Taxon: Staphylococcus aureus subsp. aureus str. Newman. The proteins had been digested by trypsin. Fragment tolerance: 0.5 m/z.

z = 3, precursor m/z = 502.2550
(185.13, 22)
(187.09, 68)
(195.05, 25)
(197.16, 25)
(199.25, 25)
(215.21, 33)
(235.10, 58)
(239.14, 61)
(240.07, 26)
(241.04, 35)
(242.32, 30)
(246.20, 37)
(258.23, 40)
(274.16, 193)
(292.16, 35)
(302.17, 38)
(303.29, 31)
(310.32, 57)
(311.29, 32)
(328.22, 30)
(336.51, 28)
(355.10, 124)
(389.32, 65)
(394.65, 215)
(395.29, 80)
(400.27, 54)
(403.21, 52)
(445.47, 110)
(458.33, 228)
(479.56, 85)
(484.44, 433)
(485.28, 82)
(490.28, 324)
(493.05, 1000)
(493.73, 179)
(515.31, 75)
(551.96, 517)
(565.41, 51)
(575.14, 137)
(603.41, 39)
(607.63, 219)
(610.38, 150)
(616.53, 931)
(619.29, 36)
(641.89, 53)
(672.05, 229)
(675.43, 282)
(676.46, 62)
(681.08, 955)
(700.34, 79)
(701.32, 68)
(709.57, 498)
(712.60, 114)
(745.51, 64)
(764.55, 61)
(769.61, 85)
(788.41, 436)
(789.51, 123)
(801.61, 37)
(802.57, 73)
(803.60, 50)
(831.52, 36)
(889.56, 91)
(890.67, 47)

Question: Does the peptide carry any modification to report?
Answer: No reportable modification.

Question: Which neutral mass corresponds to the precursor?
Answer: Subtract 1.00728 from the m/z and multiply the result by 3: 1503.743 Da.

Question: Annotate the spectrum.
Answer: y3 +KNK 389.32; y5 +AD 575.14; y7++ +LV 394.65; y10++ +SEV 551.96; y11++ +E 616.53; y12++ +E 681.08; y13++ +G 709.57; b3 +SGE 274.16; b4 +E 403.21; b5 +S 490.28; b6 +E 619.29; b8 +VL 831.52; y11-H2O++ 607.63; y12-H2O++ 672.05

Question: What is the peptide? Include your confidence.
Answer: SGEESEVLVADKNK
Assignment confidence: 99%

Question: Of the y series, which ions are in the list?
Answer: y3, y5, y7, y10, y11, y12 and y13.